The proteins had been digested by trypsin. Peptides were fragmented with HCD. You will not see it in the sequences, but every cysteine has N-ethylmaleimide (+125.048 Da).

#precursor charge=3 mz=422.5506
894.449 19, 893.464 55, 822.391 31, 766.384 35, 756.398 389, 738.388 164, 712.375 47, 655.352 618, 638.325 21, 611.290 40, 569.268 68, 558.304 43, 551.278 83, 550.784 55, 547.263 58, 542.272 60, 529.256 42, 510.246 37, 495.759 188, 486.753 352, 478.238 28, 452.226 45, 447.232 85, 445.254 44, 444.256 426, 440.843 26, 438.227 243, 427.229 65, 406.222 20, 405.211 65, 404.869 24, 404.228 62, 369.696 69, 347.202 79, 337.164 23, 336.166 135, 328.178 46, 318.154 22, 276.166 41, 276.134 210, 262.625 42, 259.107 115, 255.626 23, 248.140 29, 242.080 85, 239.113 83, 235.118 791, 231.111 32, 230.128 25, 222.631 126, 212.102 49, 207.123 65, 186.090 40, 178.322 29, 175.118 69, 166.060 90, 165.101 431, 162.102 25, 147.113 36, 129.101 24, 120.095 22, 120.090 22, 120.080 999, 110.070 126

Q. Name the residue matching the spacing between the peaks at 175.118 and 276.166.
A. With a residue mass of 101.048, threonine (T) matches the gap of 101.048.

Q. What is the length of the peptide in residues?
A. Peptide length = 11 residues.

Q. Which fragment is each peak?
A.
110.070 → imm H
120.080 → imm F
165.101 → y3-H2O(2+)
175.118 → y1
207.123 → int. PH-CO
212.102 → int. PN
222.631 → y4(2+)
235.118 → int. PH
239.113 → int. HT
248.140 → a2
255.626 → b4(2+)
259.107 → b2-NH3
276.134 → b2
276.166 → y2
318.154 → int. PHT-H2O
328.178 → y6(2+)
336.166 → int. PHT
347.202 → y3
369.696 → y7-H2O(2+)
427.229 → y4-NH3
438.227 → y8-H2O(2+)
444.256 → y4
447.232 → y8(2+)
486.753 → y9-H2O(2+)
495.759 → y9(2+)
510.246 → b4
547.263 → int. PHTPN
550.784 → y10-H2O(2+)
551.278 → y10-NH3(2+)
558.304 → y5
611.290 → b5
638.325 → y6-NH3
655.352 → y6
738.388 → y7-H2O
756.398 → y7
822.391 → b7
893.464 → y8

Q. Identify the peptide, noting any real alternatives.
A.
1) FQPHTPNPATR (prob. 0.99)

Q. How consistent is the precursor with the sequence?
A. The calculated m/z equals 422.5510; accordingly, the error equals -1.0 ppm.

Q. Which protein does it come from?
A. Hydroxymethylglutaryl-CoA synthase (HMGS, A0A2Z6EZ47, Rhodotorula toruloides), residues 9 to 19; the same sequence is also encoded elsewhere (other genes: 2).

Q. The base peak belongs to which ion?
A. The identity of the m/z 120.080 peak is imm F: the immonium ion of phenylalanine.

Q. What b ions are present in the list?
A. b2, b4, b5 and b7.